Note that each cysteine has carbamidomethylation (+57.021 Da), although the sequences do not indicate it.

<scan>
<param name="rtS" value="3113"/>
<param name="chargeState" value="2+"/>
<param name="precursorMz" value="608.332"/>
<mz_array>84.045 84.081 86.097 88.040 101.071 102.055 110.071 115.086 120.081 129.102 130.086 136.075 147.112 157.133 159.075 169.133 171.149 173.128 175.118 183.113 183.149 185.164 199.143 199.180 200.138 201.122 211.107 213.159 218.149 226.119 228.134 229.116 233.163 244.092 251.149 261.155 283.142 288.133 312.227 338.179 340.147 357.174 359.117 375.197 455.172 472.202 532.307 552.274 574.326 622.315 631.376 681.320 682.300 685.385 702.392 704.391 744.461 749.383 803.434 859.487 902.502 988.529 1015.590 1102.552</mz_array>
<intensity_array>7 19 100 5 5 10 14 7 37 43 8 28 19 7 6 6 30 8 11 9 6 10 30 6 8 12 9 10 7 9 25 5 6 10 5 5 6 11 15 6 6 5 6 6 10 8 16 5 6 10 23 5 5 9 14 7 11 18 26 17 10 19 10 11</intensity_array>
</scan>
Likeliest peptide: INEDIVSNIAK
ID confidence: high
Modified residues: none | Formula: C52H90N14O19 | Intensity explained: 47% | Bond coverage: 7 of 10 | Protein match: G domain-containing protein (A0A7M7GDC4) | Location: 317-327 | Order not fixed by the main ion series: I1-N2, S7-I9
Identified fragments:
147.112: y(1)
218.149: y(2)
532.307: y(5)
631.376: y(6)
744.461: y(7)
859.487: y(8)
988.529: y(9)
228.134: b(2)
357.174: b(3)
472.202: b(4)
129.102: y(1)-H2O
130.086: y(1)-NH3
201.122: y(2)-NH3
211.107: b(2)-NH3
340.147: b(3)-NH3
455.172: b(4)-NH3
200.138: a(2)
359.117: internal-NED
84.045: E-H2O immonium
84.081: K-NH3 immonium
86.097: L/I immonium
88.040: D immonium
102.055: E immonium

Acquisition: Source species: Nasonia vitripennis. Proteolytic enzyme: trypsin. Data were collected on Q Exactive HF.